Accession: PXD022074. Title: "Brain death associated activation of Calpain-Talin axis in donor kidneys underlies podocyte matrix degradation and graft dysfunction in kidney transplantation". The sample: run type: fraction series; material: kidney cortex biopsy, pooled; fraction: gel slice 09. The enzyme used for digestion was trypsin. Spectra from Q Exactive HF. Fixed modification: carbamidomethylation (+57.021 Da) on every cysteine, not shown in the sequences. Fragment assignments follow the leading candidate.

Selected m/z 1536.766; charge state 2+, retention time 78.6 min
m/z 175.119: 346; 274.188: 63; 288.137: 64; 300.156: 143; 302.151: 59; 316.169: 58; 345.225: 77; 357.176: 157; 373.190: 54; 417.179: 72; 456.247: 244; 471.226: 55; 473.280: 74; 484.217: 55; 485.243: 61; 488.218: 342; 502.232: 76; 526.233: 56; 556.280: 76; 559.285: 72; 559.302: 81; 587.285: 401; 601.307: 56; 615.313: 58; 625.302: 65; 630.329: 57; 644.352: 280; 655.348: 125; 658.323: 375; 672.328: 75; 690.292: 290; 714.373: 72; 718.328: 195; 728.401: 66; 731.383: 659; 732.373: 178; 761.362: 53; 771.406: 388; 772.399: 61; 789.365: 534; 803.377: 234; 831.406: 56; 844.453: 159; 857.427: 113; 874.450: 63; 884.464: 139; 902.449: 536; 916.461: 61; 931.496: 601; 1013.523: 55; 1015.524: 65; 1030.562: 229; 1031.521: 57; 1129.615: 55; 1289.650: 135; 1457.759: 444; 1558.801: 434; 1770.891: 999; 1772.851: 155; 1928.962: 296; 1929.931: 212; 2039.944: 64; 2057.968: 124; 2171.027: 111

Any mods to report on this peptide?
Negative.

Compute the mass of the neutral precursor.
Mass (neutral) 3071.517 Da, computed as (m/z − 1.00728) × 2.

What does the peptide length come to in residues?
Residue count: 30.

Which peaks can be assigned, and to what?
175.119 -> y1; 274.188 -> y2; 345.225 -> y3; 473.280 -> y4; 644.352 -> y6; 731.383 -> y7; 844.453 -> y8; 931.496 -> y9; 1030.562 -> y10; 1129.615 -> y11; 1289.650 -> y12; 1457.759 -> y14; 1558.801 -> y15; 1770.891 -> y17; 1928.962 -> y19; 2057.968 -> y20; 288.137 -> b3; 417.179 -> b4; 488.218 -> b5; 587.285 -> b6; 718.328 -> b7; 789.365 -> b8; 902.449 -> b9; 1015.524 -> b10; 1013.523 -> y10-NH3; 2039.944 -> y20-H2O; 874.450 -> a9; 300.156 -> int. VEA; 302.151 -> int. AVM; 316.169 -> int. MAL; 357.176 -> int. GVEA; 373.190 -> int. AVMA

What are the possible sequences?
MGVEAVMALLEGTPDTPACVVSLSGNQAVR - 99%

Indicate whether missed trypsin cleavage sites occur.
No site was missed.

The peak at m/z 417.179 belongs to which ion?
The peak at m/z 417.179 comes from b4, that is, the first 4 residues (MGVE), charge 1+.